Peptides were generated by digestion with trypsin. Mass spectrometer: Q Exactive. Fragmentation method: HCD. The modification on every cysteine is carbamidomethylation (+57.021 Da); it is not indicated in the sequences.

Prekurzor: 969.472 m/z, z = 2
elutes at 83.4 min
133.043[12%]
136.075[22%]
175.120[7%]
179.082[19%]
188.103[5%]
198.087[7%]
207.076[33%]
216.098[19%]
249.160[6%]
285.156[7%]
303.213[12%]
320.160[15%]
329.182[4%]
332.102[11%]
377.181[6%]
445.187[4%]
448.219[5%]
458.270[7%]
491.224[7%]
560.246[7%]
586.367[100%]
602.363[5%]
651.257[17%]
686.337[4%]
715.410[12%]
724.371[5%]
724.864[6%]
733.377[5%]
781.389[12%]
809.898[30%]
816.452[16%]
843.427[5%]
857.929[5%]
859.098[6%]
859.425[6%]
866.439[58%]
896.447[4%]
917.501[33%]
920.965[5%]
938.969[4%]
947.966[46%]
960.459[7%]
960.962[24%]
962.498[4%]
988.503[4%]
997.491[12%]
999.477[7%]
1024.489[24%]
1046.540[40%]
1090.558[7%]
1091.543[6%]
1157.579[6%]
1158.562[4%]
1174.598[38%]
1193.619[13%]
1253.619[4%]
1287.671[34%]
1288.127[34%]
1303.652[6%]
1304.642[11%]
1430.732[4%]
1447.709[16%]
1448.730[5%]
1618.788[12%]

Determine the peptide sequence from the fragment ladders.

The neutral mass calculated from the precursor m/z 969.472 and charge 2+ is 1936.929 Da.

y ions read from the C-terminal end; the starting point is water plus a proton (19.018):
y2 303.213: +284.195 = possibly K + R
y ion 586.367: +283.154 = a gap of unknown composition
y ion 715.410: +129.043 = E
y ion 816.452: +101.042 = T
y ion 917.501: +101.049 = T
y ion 1046.540: +129.039 = E
y ion 1174.598: +128.058 = Q
y ion 1287.671: +113.073 = L/I
y ion 1447.709: +160.038 = C(+57.02)
y ion 1618.788: +171.079 = possibly G + N
The last y ion falls 319.15 short of MH+, which corresponds to possibly R + Y

b series, read from the N-terminus, starting from a proton (1.007):
b1 207.076: +206.069 = Y with the terminal +43.01
b2 320.160: +113.084 = L/I
b3 377.181: +57.021 = G
b4 491.224: +114.043 = N
b5 651.257: +160.033 = C(+57.02)

That gives [+43.0058]-YLGNCLQETTE[gap 283.154][gap 284.195]; these steps do not settle the rest. L = Leu or Ile.

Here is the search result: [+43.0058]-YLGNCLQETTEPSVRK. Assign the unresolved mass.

283.154: PSV, 283.153 by calculation
284.195: RK, 284.196 by calculation
Whole peptide: calculated 1936.931 Da, measured 1936.929.

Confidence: probable, 90%
Peaks accounted for:
y2: 303.21
y5: 586.37
y6: 715.41
y7: 816.45
y8: 917.50
y9: 1046.54
y10: 1174.60
y11: 1287.67
y12: 1447.71
y12(2+): 724.37
y13(2+): 781.39
y14: 1618.79
y14(2+): 809.90
y15(2+): 866.44
b1: 207.08
b2: 320.16
b3: 377.18
b4: 491.22
b5: 651.26
y10-NH3: 1157.58
y15-NH3(2+): 857.93
a1: 179.08
prec-H2O(2+): 960.46
prec-NH3(2+): 960.96
internal LGN: 285.16
internal GNC: 332.10
internal LGNC: 445.19
imm. C(cam): 133.04
imm. Y: 136.08